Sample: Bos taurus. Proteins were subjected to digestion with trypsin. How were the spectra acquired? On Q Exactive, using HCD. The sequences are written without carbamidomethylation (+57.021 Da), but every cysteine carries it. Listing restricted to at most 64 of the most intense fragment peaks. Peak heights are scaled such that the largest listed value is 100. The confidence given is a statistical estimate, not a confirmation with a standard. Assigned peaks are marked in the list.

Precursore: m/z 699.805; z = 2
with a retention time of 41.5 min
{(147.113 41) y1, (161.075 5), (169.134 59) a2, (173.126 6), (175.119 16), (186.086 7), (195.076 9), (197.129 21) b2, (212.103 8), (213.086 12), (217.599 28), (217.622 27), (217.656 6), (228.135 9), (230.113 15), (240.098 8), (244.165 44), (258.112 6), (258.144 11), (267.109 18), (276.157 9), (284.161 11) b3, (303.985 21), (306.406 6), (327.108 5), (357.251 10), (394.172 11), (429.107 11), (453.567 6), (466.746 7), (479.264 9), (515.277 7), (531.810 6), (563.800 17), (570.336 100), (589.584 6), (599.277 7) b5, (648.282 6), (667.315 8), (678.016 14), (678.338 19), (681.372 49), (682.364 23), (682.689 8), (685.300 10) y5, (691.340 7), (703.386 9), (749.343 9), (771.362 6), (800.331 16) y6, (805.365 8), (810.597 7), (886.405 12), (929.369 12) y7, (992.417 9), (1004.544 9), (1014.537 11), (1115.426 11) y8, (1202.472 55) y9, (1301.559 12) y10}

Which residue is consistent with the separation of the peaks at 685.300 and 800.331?
The distance between the peaks is 115.031, which fits the residue mass of aspartate (D), 115.027.

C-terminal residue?
Residue: lysine (K).

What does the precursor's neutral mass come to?
A neutral mass of 1397.595 Da follows from (m/z − 1.00728) × 2.

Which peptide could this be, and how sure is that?
PVSWEDQCSYK
Estimated confidence: 0.99

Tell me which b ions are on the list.
b2, b3 and b5.

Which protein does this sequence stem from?
Protein cereblon (CRBN, Q0P564), residues 214 to 224.